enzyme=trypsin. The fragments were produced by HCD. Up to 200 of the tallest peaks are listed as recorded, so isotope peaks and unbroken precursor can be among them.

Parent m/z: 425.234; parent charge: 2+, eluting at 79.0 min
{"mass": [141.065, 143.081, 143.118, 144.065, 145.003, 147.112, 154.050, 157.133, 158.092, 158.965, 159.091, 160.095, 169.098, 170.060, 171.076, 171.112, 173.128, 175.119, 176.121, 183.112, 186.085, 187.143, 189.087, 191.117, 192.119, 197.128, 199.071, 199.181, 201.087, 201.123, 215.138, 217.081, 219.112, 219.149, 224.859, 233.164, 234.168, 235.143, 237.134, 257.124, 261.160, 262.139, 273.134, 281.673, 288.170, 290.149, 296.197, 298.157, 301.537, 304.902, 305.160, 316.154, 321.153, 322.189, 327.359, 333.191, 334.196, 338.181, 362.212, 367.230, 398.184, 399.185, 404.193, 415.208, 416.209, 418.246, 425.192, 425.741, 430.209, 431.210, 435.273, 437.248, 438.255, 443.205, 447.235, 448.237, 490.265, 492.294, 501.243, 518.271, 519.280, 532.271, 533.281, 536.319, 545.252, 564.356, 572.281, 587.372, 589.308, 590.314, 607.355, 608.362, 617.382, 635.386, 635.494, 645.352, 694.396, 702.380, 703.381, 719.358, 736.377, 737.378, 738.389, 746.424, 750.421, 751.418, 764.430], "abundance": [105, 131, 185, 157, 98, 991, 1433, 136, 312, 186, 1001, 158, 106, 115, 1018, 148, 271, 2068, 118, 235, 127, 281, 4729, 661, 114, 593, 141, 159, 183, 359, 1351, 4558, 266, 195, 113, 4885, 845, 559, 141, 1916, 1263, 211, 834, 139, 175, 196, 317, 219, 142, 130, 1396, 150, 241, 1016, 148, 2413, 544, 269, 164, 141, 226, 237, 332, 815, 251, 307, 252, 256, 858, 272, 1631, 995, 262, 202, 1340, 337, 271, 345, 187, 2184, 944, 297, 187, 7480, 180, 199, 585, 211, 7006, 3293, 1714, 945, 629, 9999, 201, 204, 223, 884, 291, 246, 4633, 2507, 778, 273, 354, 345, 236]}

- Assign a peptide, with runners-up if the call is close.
  IFAANWK (confident, 99%)

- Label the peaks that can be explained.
  589.308 is y5, 233.164 is a2, 736.377 is y6, 590.314 is y5 13C, 737.378 is y6 13C, 333.191 is y2, 518.271 is y4, 257.124 is AAN internal, 447.235 is y3, 261.160 is b2, 159.091 is imm. W, 147.112 is y1, 430.209 is y3-NH3, 234.168 is a2 13C, 572.281 is y5-NH3, 334.196 is y2 13C, 448.237 is y3 13C, 404.193 is FAAN internal, 431.210 is y3-NH3 13C, 443.205 is AANW internal, 290.149 is FAA internal, 501.243 is y4-NH3, 160.095 is imm. W 13C

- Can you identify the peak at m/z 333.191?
  Ion: y2. m/z: 333.191. Corresponds to the last 2 residues (WK), charge 1+.